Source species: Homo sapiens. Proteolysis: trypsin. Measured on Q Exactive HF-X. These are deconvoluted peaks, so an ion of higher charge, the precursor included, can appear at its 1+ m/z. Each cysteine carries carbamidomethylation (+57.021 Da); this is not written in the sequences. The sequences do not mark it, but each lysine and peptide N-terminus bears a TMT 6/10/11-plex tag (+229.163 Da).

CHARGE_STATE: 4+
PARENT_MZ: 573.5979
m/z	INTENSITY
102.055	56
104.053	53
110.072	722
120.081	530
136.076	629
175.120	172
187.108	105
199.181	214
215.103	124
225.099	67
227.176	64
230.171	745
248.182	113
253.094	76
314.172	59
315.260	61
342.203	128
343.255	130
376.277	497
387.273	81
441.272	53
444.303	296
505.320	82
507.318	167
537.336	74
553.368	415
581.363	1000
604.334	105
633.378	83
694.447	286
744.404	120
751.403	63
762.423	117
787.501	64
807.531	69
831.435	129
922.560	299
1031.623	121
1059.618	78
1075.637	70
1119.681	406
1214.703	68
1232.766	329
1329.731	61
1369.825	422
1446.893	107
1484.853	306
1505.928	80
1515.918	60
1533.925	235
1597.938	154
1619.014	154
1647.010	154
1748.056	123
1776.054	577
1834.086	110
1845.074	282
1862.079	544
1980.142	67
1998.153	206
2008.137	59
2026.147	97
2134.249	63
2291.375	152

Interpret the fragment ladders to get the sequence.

The precursor at m/z 573.5979 with charge 4+ has a neutral mass of 2290.362 Da.

y series, read from the C-terminus, beginning at water plus a proton (19.018):
y1 376.277: +357.259 = K(+229.16)
y2 505.320: +129.043 = E
y3 633.378: +128.058 = Q
y4 762.423: +129.045 = E
y5 1119.681: +357.258 = K(+229.16)
y6 1232.766: +113.085 = L/I
y7 1369.825: +137.059 = H
y8 1484.853: +115.028 = D
y9 1597.938: +113.085 = L/I
Step from the last y ion to MH+: 693.43 = unidentified residues

b ions, from the N-terminus, starting at a proton (1.007):
b1 343.255: +342.248 = L/I with the terminal +229.16
b2 444.303: +101.048 = T
b3 581.363: +137.060 = H
b4 694.447: +113.084 = L/I
b5 807.531: +113.084 = L/I
b6 922.560: +115.029 = D
b7 1059.618: +137.058 = H

With a calculated mass of 2290.362 Da, LTHLIDHLKEQEK is the matched peptide. Note that the steps do not separate L from I.

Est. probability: 99%
Explained peaks: 102.06 immonium E, 110.07 immonium H, 199.18 LI-CO internal, 225.10 DH-CO internal, 227.18 LI internal, 230.17 tag ion, 253.09 DH internal, 315.26 a1, 342.20 LID internal, 343.26 b1, 376.28 y1, 444.30 b2, 505.32 y2, 553.37 a3, 581.36 b3, 633.38 y3, 694.45 b4, 762.42 y4, 807.53 b5, 922.56 b6, 1031.62 a7, 1059.62 b7, 1119.68 y5, 1232.77 y6, 1369.83 y7, 1484.85 y8, 1597.94 y9, 2291.38 parent